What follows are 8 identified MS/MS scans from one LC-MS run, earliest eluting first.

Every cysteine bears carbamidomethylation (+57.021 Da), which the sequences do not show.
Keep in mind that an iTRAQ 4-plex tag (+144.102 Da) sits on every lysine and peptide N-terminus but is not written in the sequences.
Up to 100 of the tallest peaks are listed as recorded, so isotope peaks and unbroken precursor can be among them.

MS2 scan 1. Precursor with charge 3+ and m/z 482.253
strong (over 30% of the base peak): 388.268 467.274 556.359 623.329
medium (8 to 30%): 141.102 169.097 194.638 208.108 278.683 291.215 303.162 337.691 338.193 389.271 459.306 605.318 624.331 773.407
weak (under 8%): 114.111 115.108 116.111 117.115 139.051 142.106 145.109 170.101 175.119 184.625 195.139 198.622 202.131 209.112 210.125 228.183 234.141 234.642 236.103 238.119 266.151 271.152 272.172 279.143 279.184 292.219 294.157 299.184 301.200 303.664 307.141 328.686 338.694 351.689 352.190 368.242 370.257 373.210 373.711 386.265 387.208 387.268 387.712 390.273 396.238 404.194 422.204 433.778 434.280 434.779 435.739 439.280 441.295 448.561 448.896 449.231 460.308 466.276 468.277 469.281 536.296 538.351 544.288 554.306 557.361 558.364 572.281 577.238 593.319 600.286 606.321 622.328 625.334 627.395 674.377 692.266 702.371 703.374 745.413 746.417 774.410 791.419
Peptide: GPPASS[Phospho]PAPAPK - probable
Explained intensity: 68%
Protein: Zyxin (ZYX, Q15942)
Species: Homo sapiens
Assigned peaks: 388.268 (y2) | 623.329 (b6-H3PO4) | 467.274 (b4) | 556.359 (y4) | 141.102 (internal PA-CO) | 169.097 (internal PA) | 389.271 (y2 iso1) | 624.331 (b6-H3PO4 iso1) | 291.215 (y1) | 278.683 (y4²⁺) | 459.306 (y3) | 194.638 (y2²⁺) | 557.361 (y4 iso1) | 117.115 (reporter) | 116.111 (reporter) | 468.277 (b4 iso1) | 115.108 (reporter) | 114.111 (reporter) | 439.280 (a4) | 145.109 (whole tag) | 266.151 (internal PPA) | 279.184 (y4²⁺ iso1) | 536.296 (b5-H2O) | 460.308 (y3 iso1) | 299.184 (b2) | 625.334 (b6-H3PO4 iso2) | 370.257 (y2-H2O) | 390.273 (y2 iso2) | 396.238 (b3) | 195.139 (y2²⁺ iso1) | 441.295 (y3-H2O) | 627.395 (y5) | 554.306 (b5) | 142.106 (internal PA-CO iso1) | 292.219 (y1 iso1) | 558.364 (y4 iso2) | 170.101 (internal PA iso1) | 368.242 (a3) | 791.419 (b8-H3PO4) | 469.281 (b4 iso2) | 202.131 (b1) | 538.351 (y4-H2O)

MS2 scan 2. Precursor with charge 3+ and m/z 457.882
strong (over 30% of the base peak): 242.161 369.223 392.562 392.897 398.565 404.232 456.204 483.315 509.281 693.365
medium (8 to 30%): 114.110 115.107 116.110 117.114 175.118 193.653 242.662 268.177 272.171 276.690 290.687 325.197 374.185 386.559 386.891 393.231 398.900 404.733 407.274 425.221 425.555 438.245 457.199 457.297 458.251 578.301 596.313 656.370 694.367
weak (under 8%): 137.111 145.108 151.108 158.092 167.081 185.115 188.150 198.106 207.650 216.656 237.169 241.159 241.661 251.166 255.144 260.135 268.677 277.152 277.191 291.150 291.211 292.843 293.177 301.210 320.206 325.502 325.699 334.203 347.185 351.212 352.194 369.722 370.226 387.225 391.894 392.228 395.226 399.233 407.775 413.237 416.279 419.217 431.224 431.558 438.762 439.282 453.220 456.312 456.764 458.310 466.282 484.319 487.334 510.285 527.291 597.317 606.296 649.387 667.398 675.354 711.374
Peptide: RLS[Phospho]PSAS[Phospho]PPR - probable; or RLS[Phospho]PS[Phospho]ASPPR - unlikely
These differ only in where the modification sits.
Explained intensity: 45%
Protein: Serine/arginine repetitive matrix protein 1 (SRRM1, Q8IYB3)
Species: Homo sapiens
Assigned peaks under the best match: 242.161 (b3-H3PO4²⁺) | 693.365 (y7-H3PO4) | 369.223 (y3) | 509.281 (y5-H3PO4) | 483.315 (b3-H3PO4) | 175.118 (y1) | 596.313 (y6-H3PO4) | 242.662 (b3-H3PO4²⁺ iso1) | 425.221 (parent-H3PO4³⁺) | 290.687 (b4-H3PO4²⁺) | 117.114 (reporter) | 425.555 (parent-H3PO4³⁺ iso1) | 116.110 (reporter) | 694.367 (y7-H3PO4 iso1) | 115.107 (reporter) | 114.110 (reporter) | 438.245 (y4-H3PO4) | 272.171 (y2) | 374.185 (b5-H2O²⁺) | 255.144 (y2-NH3) | 510.285 (y5-H3PO4 iso1) | 151.108 (b1²⁺) | 334.203 (b5-H3PO4²⁺) | 453.220 (b7-H3PO4²⁺) | 597.317 (y6-H3PO4 iso1) | 370.226 (y3 iso1) | 484.319 (b3-H3PO4 iso1) | 291.150 (b3²⁺) | 667.398 (b5-H3PO4) | 351.212 (y3-H2O) | 207.650 (b2²⁺) | 301.210 (b1) | 185.115 (y3²⁺) | 145.108 (whole tag) | 158.092 (y1-NH3) | 352.194 (y3-NH3) | 347.185 (y7-H3PO4²⁺)

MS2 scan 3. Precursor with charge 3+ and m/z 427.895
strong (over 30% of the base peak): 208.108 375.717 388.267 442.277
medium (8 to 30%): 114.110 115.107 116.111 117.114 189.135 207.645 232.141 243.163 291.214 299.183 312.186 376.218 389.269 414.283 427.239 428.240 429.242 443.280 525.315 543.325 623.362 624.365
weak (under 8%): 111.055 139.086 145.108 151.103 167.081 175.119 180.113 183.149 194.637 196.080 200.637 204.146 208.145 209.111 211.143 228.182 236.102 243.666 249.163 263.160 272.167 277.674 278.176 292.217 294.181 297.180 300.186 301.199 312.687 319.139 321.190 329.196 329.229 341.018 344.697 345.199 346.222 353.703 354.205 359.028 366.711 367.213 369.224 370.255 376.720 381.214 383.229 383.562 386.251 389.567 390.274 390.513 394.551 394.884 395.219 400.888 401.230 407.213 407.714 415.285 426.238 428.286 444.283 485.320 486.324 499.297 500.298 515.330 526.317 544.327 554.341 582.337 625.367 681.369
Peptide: SPITSS[Phospho]PPK - confident
Explained intensity: 53%
Protein: Protein lin-52 homolog (LIN52, Q52LA3)
Species: Homo sapiens
Assigned peaks: 388.267 (y2) | 442.277 (b3) | 291.214 (y1) | 525.315 (b4-H2O) | 389.269 (y2 iso1) | 117.114 (reporter) | 232.141 (b1) | 116.111 (reporter) | 115.107 (reporter) | 543.325 (b4) | 114.110 (reporter) | 443.280 (b3 iso1) | 312.186 (internal PIT) | 414.283 (a3) | 243.163 (y3²⁺) | 526.317 (b4-H2O iso1) | 485.320 (y3) | 145.108 (whole tag) | 277.674 (y4-H3PO4²⁺) | 370.255 (y2-H2O) | 544.327 (b4 iso1) | 292.217 (y1 iso1) | 294.181 (internal PIT-H2O) | 183.149 (internal PI-CO) | 243.666 (y3²⁺ iso1) | 301.199 (a2) | 204.146 (a1) | 554.341 (y4-H3PO4) | 194.637 (y2²⁺) | 390.274 (y2 iso2) | 321.190 (y5-H3PO4²⁺) | 278.176 (y4-H3PO4²⁺ iso1) | 211.143 (internal PI) | 415.285 (a3 iso1) | 486.324 (y3 iso1) | 515.330 (a4) | 329.196 (b2) | 444.283 (b3 iso2)

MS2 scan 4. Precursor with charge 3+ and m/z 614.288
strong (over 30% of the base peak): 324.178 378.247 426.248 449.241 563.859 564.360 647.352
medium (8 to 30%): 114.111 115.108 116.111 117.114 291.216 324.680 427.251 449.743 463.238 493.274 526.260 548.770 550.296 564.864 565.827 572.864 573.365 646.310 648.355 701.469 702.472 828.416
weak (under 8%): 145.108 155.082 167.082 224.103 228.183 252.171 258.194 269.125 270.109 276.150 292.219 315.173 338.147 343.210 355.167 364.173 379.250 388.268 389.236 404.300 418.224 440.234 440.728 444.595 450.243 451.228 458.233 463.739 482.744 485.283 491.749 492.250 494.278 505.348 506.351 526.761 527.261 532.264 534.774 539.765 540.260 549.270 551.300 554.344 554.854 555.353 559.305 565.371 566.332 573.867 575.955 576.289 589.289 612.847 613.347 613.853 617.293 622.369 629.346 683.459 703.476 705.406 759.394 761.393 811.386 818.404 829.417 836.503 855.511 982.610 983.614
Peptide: ICNGGLS[Phospho]PGNPGDSK - confident
Explained intensity: 37%
Protein: Inactive tyrosine-protein kinase PEAK1 (PEAK1, Q9H792)
Species: Homo sapiens
Assigned peaks: 324.178 (y5²⁺) | 647.352 (y5) | 378.247 (y2) | 550.296 (y4) | 291.216 (y1) | 646.310 (b5) | 117.114 (reporter) | 116.111 (reporter) | 828.416 (b7-H3PO4) | 648.355 (y5 iso1) | 114.111 (reporter) | 324.680 (y5²⁺ iso1) | 493.274 (y3) | 115.108 (reporter) | 269.125 (internal PGN) | 145.108 (whole tag) | 589.289 (b4) | 551.300 (y4 iso1) | 379.250 (y2 iso1) | 829.417 (b7-H3PO4 iso1) | 155.082 (internal PG) | 270.109 (internal PGD) | 532.264 (b3) | 759.394 (b6) | 761.393 (y6) | 292.219 (y1 iso1) | 315.173 (y5-H2O²⁺) | 258.194 (b1) | 418.224 (b2) | 458.233 (y8²⁺) | 494.278 (y3 iso1)

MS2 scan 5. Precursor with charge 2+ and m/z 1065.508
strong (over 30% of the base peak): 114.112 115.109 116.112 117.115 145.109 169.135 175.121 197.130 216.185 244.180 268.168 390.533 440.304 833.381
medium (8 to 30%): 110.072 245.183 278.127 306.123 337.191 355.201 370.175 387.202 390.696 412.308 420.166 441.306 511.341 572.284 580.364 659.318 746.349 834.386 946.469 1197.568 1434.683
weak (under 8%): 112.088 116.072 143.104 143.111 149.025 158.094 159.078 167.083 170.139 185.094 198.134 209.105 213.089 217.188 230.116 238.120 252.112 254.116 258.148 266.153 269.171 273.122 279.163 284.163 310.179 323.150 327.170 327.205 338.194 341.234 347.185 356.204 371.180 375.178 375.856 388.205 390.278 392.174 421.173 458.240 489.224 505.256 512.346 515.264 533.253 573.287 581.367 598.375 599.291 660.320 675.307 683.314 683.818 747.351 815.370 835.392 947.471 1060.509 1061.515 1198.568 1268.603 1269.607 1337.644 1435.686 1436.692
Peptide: VPVASPS[Phospho]AHNISSSGGAPDR - confident
Explained intensity: 85%
Protein: Serine/threonine-protein kinase MARK2 (MARK2, Q7KZI7)
Species: Homo sapiens
Assigned peaks: 145.109 (whole tag) | 115.109 (reporter) | 114.112 (reporter) | 116.112 (reporter) | 117.115 (reporter) | 244.180 (b1) | 169.135 (internal PV-CO) | 216.185 (a1) | 175.121 (y1) | 440.304 (b3) | 197.130 (internal PV) | 833.381 (y9) | 268.168 (internal PVA) | 370.175 (y3-NH3) | 511.341 (b4) | 387.202 (y3) | 355.201 (internal PVAS) | 946.469 (y10) | 834.386 (y9 iso1) | 110.072 (immonium H) | 746.349 (y8) | 412.308 (a3) | 572.284 (y6) | 659.318 (y7) | 580.364 (b5-H2O) | 441.306 (b3 iso1) | 1197.568 (y12) | 245.183 (b1 iso1) | 1434.683 (y15-H3PO4) | 1060.509 (y11) | 170.139 (internal PV-CO iso1) | 1435.686 (y15-H3PO4 iso1) | 213.089 (internal PD) | 747.351 (y8 iso1) | 252.112 (internal HN) | 515.264 (y5) | 323.150 (internal AHN) | 458.240 (y4) | 1268.603 (y13) | 947.471 (y10 iso1) | 598.375 (b5) | 512.346 (b4 iso1) | 273.122 (y2-NH3) | 158.094 (y1-NH3) | 198.134 (internal PV iso1) | 660.320 (y7 iso1) | 599.291 (y12²⁺) | 341.234 (b2) | 269.171 (internal PVA iso1) | 185.094 (internal SP) | 1061.515 (y11 iso1) | 209.105 (internal AH) | 1198.568 (y12 iso1) | 159.078 (internal AS) | 371.180 (y3-NH3 iso1) | 573.287 (y6 iso1) | 217.188 (a1 iso1) | 167.083 (internal SP-H2O) | 1337.644 (y14-H3PO4) | 1436.692 (y15-H3PO4 iso2) | 815.370 (y9-H2O) | 835.392 (y9 iso2) | 356.204 (internal PVAS iso1) | 388.205 (y3 iso1) | 112.088 (immonium R-NH3) | 1269.607 (y13 iso1) | 258.148 (internal VAS) | 581.367 (b5-H2O iso1)

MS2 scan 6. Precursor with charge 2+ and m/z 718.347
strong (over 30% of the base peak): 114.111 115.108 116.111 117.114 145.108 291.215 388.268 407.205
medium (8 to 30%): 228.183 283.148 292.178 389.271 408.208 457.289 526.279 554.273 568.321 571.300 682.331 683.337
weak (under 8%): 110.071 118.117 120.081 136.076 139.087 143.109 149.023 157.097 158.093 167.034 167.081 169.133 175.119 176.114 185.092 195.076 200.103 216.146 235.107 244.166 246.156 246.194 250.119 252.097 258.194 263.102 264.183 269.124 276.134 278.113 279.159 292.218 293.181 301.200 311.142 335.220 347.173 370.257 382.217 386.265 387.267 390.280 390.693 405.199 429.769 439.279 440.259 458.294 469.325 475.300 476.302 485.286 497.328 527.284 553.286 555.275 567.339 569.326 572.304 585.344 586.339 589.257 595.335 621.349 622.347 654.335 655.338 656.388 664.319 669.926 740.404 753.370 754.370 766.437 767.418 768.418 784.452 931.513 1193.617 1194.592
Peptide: FDFQAQS[Phospho]PK - confident
Explained intensity: 77%
Protein: Vinexin (SORBS3, O60504)
Species: Homo sapiens
Assigned peaks: 117.114 (reporter) | 388.268 (y2) | 114.111 (reporter) | 115.108 (reporter) | 116.111 (reporter) | 407.205 (b2) | 291.215 (y1) | 145.108 (whole tag) | 682.331 (b4) | 554.273 (b3) | 526.279 (a3) | 389.271 (y2 iso1) | 457.289 (y3-H3PO4) | 292.178 (b1) | 408.208 (b2 iso1) | 683.337 (b4 iso1) | 753.370 (b5) | 654.335 (a4) | 264.183 (a1) | 555.275 (b3 iso1) | 370.257 (y2-H2O) | 120.081 (immonium F) | 292.218 (y1 iso1) | 656.388 (y5-H3PO4) | 527.284 (a3 iso1) | 390.280 (y2 iso2) | 276.134 (internal FQ) | 458.294 (y3-H3PO4 iso1) | 263.102 (internal DF) | 118.117 (reporter iso1) | 235.107 (internal DF-CO) | 754.370 (b5 iso1) | 585.344 (y4-H3PO4) | 655.338 (a4 iso1) | 293.181 (b1 iso1) | 664.319 (b4-H2O) | 200.103 (internal QA) | 784.452 (y6-H3PO4) | 931.513 (y7-H3PO4) | 347.173 (internal FQA)

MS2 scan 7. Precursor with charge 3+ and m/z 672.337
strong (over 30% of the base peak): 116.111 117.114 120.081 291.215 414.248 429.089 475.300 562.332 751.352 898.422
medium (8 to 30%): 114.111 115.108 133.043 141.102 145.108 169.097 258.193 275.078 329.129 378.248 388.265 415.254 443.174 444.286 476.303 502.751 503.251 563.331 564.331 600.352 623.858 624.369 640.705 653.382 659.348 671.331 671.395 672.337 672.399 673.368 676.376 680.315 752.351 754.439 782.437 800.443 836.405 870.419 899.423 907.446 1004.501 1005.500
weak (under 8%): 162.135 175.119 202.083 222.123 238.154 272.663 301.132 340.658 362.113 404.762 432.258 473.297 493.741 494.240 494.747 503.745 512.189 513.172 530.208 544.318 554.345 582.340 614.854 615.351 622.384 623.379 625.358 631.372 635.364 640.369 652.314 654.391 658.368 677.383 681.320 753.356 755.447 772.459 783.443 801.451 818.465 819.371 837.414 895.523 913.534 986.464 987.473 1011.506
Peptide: LSS[Phospho]PAAFLPACNSPSK - confident
Explained intensity: 71%
Protein: C2 domain-containing protein 5 (C2CD5, Q86YS7)
Species: Homo sapiens
Assigned peaks: 475.300 (y3) | 120.081 (immonium F) | 751.352 (b6) | 414.248 (b3-H3PO4) | 291.215 (y1) | 898.422 (b7) | 117.114 (reporter) | 562.332 (y4) | 116.111 (reporter) | 114.111 (reporter) | 169.097 (internal PA) | 115.108 (reporter) | 680.315 (b5) | 502.751 (y8²⁺) | 836.405 (y6) | 378.248 (y2) | 329.129 (internal PAC) | 676.376 (y5) | 672.337 (parent³⁺) | 476.303 (y3 iso1) | 1004.501 (y8) | 141.102 (internal PA-CO) | 752.351 (b6 iso1) | 907.446 (y7) | 800.443 (b7-H3PO4) | 145.108 (whole tag) | 899.423 (b7 iso1) | 1005.500 (y8 iso1) | 133.043 (immonium C(cam)) | 563.331 (y4 iso1) | 415.254 (b3-H3PO4 iso1) | 503.251 (y8²⁺ iso1) | 659.348 (y5-NH3) | 258.193 (b1) | 870.419 (a7) | 275.078 (internal CN) | 443.174 (internal PACN) | 530.208 (internal PACNS) | 494.240 (y8-NH3²⁺) | 652.314 (a5) | 238.154 (y3²⁺) | 362.113 (internal CNS) | 544.318 (y4-H2O) | 658.368 (y5-H2O) | 1011.506 (b8) | 677.383 (y5 iso1) | 837.414 (y6 iso1) | 913.534 (b8-H3PO4) | 493.741 (y8-H2O²⁺) | 582.340 (b5-H3PO4) | 801.451 (b7-H3PO4 iso1) | 202.083 (internal NS) | 494.747 (y8-NH3²⁺ iso1) | 272.663 (y4-H2O²⁺) | 503.745 (y8²⁺ iso2) | 987.473 (y8-NH3) | 681.320 (b5 iso1) | 753.356 (b6 iso2)

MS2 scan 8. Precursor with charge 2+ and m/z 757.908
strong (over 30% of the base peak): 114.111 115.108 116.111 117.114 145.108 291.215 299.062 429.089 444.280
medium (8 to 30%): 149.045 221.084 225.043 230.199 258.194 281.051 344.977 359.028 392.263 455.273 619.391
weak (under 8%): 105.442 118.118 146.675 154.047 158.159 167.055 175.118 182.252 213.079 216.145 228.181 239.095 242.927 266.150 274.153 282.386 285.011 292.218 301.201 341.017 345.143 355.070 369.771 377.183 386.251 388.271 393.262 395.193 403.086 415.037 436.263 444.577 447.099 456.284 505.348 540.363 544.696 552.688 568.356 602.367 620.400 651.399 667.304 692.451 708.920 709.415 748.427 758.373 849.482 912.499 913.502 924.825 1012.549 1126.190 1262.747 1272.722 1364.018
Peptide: LQS[Phospho]LTENLTK - confident
Explained intensity: 59%
Protein: Desmoplakin (DSP, P15924)
Species: Homo sapiens
Assigned peaks: 117.114 (reporter) | 116.111 (reporter) | 114.111 (reporter) | 115.108 (reporter) | 145.108 (whole tag) | 291.215 (y1) | 392.263 (y2) | 455.273 (b3-H3PO4) | 258.194 (b1) | 619.391 (y4) | 230.199 (a1) | 505.348 (y3) | 568.356 (b4-H3PO4) | 386.251 (b2) | 849.482 (y6) | 912.499 (b7-H3PO4) | 292.218 (y1 iso1) | 602.367 (y4-NH3) | 708.920 (parent-H3PO4²⁺) | 748.427 (y5) | 456.284 (b3-H3PO4 iso1) | 393.262 (y2 iso1) | 913.502 (b7-H3PO4 iso1) | 709.415 (parent-H3PO4²⁺ iso1) | 118.118 (reporter iso1) | 345.143 (internal TEN) | 620.400 (y4 iso1)

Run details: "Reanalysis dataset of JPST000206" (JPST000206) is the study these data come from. The sample was taken from Homo sapiens. Recorded for this sample: strain: HCT116; material: cells; extract: IMAC phosphopeptide enrichment; itraq mix: metastatic clone (116, 117) and non-metastatic parent clone (114, 115). Digestion: trypsin. The instrument used was LTQ Orbitrap Velos.